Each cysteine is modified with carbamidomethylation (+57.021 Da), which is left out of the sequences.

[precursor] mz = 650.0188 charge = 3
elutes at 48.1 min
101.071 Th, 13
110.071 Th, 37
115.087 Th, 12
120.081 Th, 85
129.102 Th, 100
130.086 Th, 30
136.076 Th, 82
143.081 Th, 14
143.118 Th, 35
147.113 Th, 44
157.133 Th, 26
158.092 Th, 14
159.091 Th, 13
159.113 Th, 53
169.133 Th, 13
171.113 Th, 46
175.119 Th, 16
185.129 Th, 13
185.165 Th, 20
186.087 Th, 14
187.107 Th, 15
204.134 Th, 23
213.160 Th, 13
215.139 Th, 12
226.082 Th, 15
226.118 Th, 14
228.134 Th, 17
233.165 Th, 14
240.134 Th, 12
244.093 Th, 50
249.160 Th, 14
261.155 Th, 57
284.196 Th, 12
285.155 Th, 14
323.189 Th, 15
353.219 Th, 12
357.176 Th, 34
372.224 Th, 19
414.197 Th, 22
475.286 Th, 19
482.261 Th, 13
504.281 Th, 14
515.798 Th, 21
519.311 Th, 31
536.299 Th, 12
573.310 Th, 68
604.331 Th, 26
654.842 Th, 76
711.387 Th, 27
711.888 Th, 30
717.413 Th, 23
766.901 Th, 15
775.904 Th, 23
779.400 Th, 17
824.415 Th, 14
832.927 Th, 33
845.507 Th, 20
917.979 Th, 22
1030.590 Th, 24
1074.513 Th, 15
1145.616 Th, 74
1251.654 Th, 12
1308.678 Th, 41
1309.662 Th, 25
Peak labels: {"147.113": "y1 +K", "204.134": "y2 +G", "261.155": "y3 +G", "475.286": "y5 +TI", "604.331": "y6 +E", "717.413": "y7 +L", "845.507": "y8 +K", "1030.590": "y10 +GQ", "515.798": "y10(2+)", "1145.616": "y11 +N[Deamidated]", "573.310": "y11(2+)", "1308.678": "y12 +Y", "654.842": "y12(2+)", "711.387": "y13(2+) +L", "775.904": "y14(2+) +E", "832.927": "y15(2+) +N", "917.979": "y17(2+) +GL", "171.113": "b2 +IG", "284.196": "b3 +L", "129.102": "y1-18", "130.086": "y1-17", "187.107": "y2-17", "766.901": "y14-18(2+)", "824.415": "y15-17(2+)", "779.400": "b14-17(2+)", "143.118": "a2", "158.092": "GQ-28 internal", "186.087": "GQ internal", "215.139": "TI internal", "226.082": "NE-18 internal", "228.134": "LN internal", "244.093": "NE internal", "285.155": "GLN internal", "357.176": "LNE internal", "414.197": "GLNE internal", "101.071": "immonium Q", "136.076": "immonium Y", "711.888": "y13(2+)+i"}
Leading candidate: IGLNELYN[Deamidated]GQKLETIGGK (confidence 99%)
Modifications: deamidation on N8; Monoisotopic mass: 1947.0313 Da; Cleavages seen: 15 of 17

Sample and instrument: Proteins were subjected to digestion with trypsin. The mass spectrometer was Q Exactive HF-X.